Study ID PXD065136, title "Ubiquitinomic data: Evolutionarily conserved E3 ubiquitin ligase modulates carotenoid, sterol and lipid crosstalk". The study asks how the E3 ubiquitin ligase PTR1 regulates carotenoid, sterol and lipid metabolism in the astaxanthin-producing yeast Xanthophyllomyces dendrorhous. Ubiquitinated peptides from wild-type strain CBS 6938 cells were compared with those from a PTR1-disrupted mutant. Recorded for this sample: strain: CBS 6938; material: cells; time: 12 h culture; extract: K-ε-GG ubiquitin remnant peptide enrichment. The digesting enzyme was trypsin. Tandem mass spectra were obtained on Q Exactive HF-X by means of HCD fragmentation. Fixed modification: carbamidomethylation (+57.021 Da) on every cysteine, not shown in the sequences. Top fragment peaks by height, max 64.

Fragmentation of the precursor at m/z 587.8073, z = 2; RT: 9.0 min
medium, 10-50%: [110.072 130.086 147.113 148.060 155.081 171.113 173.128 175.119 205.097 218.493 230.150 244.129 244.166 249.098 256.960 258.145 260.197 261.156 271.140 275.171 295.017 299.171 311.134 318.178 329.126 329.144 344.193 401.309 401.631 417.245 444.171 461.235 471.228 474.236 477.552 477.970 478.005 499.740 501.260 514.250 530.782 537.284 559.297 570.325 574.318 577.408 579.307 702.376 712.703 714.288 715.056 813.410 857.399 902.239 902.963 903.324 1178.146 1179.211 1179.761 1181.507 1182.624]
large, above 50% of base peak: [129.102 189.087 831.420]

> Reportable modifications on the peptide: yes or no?
Yes. Modification(s): a diglycine remnant of ubiquitin on K2.

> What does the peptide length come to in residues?
The peptide is 10 residues long.

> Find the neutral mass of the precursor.
Computed: 1173.600 Da. Method: (m/z − 1.00728) × 2.

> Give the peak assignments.
y1-H2O (129.102); y1-NH3 (130.086); y1 (147.113); y3-NH3 (258.145); y3 (275.171); b2 (344.193); y5 (461.235); y9++ (537.284); y6 (574.318); y7 (702.376); y8-H2O (813.410); y8 (831.420)

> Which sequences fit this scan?
TK(+114.04)EQLGEGAK
Certainty: confident, 99%

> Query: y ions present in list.
y1, y3, y5, y6, y7, y8 and y9.